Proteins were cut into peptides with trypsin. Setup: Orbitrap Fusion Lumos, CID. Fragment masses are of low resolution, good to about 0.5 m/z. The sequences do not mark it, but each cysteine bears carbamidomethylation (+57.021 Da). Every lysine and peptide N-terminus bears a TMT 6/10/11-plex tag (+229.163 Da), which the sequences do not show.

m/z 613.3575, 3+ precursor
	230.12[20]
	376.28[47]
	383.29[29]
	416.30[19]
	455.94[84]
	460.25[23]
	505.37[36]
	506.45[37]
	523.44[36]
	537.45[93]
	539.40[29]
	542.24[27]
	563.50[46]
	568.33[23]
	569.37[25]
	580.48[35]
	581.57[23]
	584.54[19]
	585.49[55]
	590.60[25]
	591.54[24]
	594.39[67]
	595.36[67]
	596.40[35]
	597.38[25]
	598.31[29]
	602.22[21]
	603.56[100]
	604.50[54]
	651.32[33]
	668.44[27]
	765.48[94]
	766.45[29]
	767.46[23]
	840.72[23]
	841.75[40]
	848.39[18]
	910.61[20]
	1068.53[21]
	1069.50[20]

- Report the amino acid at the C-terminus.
  Residue: lysine (K).

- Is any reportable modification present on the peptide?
  Nope.

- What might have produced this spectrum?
  - RPVTVQYPYEK (high)

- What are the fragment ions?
  376.28 y1, 505.37 y2, 668.44 y3, 765.48 y4, 910.61 b6, 455.94 b6(2+), 537.45 b7(2+), 569.37 y7-H2O(2+), 766.45 y4 13C

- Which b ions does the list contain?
  b6 and b7.

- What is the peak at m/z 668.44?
  The ion observed at m/z 668.44 is y3. It represents the last 3 residues (YEK), charge 1+.

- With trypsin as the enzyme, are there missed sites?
  Zero.

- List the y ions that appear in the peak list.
  y1, y2, y3 and y4.